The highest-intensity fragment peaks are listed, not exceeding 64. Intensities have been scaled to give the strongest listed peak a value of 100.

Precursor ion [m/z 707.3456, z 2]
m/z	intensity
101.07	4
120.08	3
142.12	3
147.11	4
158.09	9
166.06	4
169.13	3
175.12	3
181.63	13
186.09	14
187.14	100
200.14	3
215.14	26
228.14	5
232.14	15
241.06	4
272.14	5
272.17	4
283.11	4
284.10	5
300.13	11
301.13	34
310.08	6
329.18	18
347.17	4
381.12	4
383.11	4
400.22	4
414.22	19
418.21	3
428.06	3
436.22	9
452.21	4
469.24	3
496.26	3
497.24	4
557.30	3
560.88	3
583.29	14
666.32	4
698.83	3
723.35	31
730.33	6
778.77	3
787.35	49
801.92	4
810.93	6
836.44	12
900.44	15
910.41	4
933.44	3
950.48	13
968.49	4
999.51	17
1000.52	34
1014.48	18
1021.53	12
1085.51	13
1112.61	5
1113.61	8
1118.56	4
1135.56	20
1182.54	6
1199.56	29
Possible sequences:
1) TINANIGM[+15.9949]FGTMK, 0.98
Elemental formula: C60H100N16O19S2; Calculated mass: 1412.6792 Da; Share of listed intensity explained: 64%; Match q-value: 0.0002; Protein: ATP synthase subunit b, chloroplastic (atpF, P56759); Location: 168-180
Explained peaks:
- 187.14: a2
- 787.35: y7
- 723.35: y7-64
- 1199.56: y11
- 215.14: b2
- 1135.56: y11-64
- 329.18: b3
- 1014.48: y9
- 900.44: y8
- 583.29: y5
- 186.09: internal NA
- 1085.51: y10
- 950.48: y9-64
- 836.44: y8-64
- 300.13: internal NAN
- 158.09: internal NA-28
- 436.22: y4
- 1182.54: y11-17
- 730.33: y6
- 228.14: internal IN
- 666.32: y6-64
- 497.24: b5-17
- 400.22: b4
- 147.11: y1
- 496.26: b5-18
- 698.83: parent-17^2+
- 120.08: immonium F
- 418.21: y4-18
- 200.14: internal IN-28

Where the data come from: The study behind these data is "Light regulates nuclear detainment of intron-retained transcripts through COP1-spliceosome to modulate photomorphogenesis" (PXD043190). Taxonomy: Arabidopsis thaliana. Sample details: genotype: DCS1 overexpression (YFP tag); treatment: immunoprecipitation bait DCS1 (YFP tag). The sample was digested using trypsin. Tandem mass spectra were obtained on Orbitrap Fusion by means of HCD fragmentation.